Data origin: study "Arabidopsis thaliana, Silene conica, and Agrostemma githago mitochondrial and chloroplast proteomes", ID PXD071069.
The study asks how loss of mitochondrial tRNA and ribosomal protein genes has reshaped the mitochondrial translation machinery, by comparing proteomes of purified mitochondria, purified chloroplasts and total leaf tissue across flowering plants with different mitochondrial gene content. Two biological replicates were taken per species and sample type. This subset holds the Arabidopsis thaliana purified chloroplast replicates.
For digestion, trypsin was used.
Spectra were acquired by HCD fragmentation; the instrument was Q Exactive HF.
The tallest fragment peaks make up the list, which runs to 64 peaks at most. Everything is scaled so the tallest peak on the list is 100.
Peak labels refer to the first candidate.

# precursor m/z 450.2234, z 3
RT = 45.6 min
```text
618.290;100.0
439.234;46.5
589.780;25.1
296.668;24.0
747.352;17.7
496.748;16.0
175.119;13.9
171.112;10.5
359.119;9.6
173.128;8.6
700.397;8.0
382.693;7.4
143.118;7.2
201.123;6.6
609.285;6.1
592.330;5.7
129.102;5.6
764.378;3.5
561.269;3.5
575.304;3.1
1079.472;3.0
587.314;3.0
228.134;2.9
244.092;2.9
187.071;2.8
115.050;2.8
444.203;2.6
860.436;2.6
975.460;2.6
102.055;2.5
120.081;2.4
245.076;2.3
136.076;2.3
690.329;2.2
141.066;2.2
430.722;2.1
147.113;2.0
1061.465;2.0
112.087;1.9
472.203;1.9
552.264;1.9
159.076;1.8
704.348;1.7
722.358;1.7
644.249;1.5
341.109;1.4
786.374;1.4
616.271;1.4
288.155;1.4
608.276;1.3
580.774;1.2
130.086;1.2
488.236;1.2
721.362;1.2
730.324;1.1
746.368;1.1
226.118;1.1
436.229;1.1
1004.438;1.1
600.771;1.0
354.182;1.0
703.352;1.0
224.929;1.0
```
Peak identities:
y1 175.119
y4 592.330
y4^2+ 296.668
y5^2+ 354.182
y6 764.378
y6^2+ 382.693
y7^2+ 439.234
y8^2+ 496.748
y9^2+ 561.269
y10^2+ 589.780
y11^2+ 618.290
b2 171.112
b3 228.134
b5 472.203
y4-NH3 575.304
y4-NH3^2+ 288.155
y5-NH3 690.329
y6-H2O 746.368
y6-NH3 747.352
y7-NH3 860.436
y7-NH3^2+ 430.722
y8-NH3 975.460
y8-NH3^2+ 488.236
y9-H2O^2+ 552.264
y10-H2O^2+ 580.774
y11-H2O^2+ 609.285
a2 143.118
int. GG 115.050
int. GE-CO 159.076
int. GE 187.071
int. GGE 244.092
int. ED 245.076
int. GGED 359.119
imm(E) 102.055
imm(R-NH3) 112.087
imm(F) 120.081
Match: LGGEDIGDNFRR
Assignment confidence: very strong, 99%
Other candidates: none
Mods: none
Elemental formula: C56H89N19O20